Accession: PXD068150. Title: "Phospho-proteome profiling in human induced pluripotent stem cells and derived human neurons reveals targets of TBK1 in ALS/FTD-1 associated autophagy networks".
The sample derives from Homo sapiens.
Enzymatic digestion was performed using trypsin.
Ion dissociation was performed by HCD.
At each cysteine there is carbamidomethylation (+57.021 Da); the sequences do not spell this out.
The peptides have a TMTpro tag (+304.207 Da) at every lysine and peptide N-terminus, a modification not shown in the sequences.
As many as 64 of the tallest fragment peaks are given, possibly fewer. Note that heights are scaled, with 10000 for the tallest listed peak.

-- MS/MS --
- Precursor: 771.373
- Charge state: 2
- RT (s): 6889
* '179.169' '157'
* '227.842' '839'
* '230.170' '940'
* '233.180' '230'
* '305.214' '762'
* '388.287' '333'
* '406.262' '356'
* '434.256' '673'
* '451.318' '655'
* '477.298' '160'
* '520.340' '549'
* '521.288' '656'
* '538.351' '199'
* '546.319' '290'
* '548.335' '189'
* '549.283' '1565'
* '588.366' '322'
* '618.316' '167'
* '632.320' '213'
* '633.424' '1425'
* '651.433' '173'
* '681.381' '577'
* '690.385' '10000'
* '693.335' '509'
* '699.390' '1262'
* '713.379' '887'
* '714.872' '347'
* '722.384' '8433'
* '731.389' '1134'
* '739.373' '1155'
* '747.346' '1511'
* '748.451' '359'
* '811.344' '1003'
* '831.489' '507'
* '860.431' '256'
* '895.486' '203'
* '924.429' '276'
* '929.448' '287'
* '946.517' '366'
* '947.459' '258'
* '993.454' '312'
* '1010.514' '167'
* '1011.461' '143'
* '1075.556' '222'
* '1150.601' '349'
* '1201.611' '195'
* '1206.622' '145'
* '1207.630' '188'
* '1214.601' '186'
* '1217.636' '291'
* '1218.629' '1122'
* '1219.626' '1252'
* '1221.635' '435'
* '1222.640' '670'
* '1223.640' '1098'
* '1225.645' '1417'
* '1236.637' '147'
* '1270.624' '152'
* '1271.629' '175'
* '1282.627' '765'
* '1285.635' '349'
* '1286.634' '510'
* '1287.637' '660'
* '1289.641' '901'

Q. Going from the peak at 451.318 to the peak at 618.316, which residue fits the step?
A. It works out to 166.998, which fits serine (S) with phosphorylation (residue mass 166.998).

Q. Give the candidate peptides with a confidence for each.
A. EDM[Oxidation]DIS[Phospho]K [high, 99%]

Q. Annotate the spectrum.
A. precursor-H3PO4^2 at 722.38, b2 at 549.28, b4-CH4SO at 747.35, y3-H3PO4 at 633.42, precursor-CH4SO^2 at 739.37, b4 at 811.34, whole tag at 305.21, b1 at 434.26, a2 at 521.29, y1 at 451.32, y2-H3PO4 at 520.34, y4-H3PO4 at 748.45, a1 at 406.26, y5 at 993.45, b5 at 924.43, b5-CH4SO at 860.43, b3-CH4SO at 632.32, y5-H3PO4 at 895.49, y6-H3PO4 at 1010.51, y2 at 618.32

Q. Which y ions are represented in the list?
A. y1, y2 and y5.

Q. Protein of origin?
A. Nuclear autoantigenic sperm protein (NASP, P49321), residues 184 to 190.

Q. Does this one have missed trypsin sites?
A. No.

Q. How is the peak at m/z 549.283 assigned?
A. The identity of the m/z 549.283 peak is b2: the first 2 residues (ED), charge 1+.